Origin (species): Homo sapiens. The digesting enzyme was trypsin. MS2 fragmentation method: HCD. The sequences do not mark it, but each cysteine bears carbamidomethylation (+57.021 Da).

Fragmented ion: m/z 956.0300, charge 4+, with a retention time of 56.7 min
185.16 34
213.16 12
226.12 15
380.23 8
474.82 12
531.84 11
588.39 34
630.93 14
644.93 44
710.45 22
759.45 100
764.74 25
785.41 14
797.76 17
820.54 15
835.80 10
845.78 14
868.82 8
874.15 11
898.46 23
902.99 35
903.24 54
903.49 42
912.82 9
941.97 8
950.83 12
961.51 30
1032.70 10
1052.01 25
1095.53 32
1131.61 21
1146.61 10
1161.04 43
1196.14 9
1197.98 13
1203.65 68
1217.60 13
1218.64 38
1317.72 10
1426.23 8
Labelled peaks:
759.45 → y6
1203.65 → y32+++
903.24 → y32++++ isotope
1161.04 → y21++
903.49 → y32++++ 2nd isotope
1218.64 → y11
902.99 → y32++++
185.16 → a2
1095.53 → y20++
961.51 → y8
1052.01 → y19++
898.46 → y16++
1131.61 → y10
226.12 → internal-PQ
785.41 → y14++
1217.60 → y22++
213.16 → b2
1317.72 → y12
1032.70 → b9
380.23 → y6++
941.97 → y17++
Proposed peptide: LVPQLVRILKNLIMSGYSPEHDVSGISDPFLQVR (probable)
Modified residues: none | Monoisotopic mass: 3820.0710 Da | Precursor error: +5.2 ppm | Share of listed intensity explained: 68% | Cleavages seen: 14 of 33 | From protein: AP-1 complex subunit gamma-1 (AP1G1, O43747) | Residues: 215-248 | Measured neutral mass: 3820.091 Da | Order taken from the database: L1-V2, P3-L9, K10-L12, G16-Y17, P19-E20, H21-D22, G25-I26, S27-D28, P29-R34